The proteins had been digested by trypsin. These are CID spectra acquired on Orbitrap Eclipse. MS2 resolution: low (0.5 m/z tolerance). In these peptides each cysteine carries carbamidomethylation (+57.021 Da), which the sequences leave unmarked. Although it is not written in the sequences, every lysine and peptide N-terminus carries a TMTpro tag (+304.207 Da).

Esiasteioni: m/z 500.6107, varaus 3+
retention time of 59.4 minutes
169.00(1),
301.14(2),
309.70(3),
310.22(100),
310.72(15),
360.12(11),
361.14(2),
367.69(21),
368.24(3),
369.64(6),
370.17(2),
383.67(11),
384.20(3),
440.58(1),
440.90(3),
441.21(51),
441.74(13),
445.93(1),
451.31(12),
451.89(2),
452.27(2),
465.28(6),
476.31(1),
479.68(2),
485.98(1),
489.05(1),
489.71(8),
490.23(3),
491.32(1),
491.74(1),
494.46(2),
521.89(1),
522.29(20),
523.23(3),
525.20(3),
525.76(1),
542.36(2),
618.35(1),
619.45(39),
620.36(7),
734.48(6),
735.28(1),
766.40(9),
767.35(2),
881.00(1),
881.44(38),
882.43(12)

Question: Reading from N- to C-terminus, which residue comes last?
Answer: Lysine, i.e. K.

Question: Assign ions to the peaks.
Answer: 451.31 (y_1); 619.45 (y_3); 734.48 (y_4); 367.69 (y_4(2+)); 766.40 (b_4); 383.67 (b_4(2+)); 525.20 (b_7(2+)); 310.22 (y_3(2+) or b_3(2+)); 441.21 (b_5(2+) or y_5(2+)); 489.71 (y_6(2+) or b_6(2+)); 522.29 (b_2 or y_2); 881.44 (b_5 or y_5); 620.36 (y_3 13C); 767.35 (b_4 13C)

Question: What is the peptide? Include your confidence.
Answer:
1. GCPFDPAK	99%

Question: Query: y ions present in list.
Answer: y1, y3 and y4.

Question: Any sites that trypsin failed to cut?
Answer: Missed cleavages: none.

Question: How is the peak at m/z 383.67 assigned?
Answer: The peak at m/z 383.67 is b_4(2+): the first 4 residues (GCPF), charge 2+.

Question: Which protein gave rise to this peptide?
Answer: NADH-quinone oxidoreductase subunit F (KY5_4712, A0A291QD61), residues 430 to 437.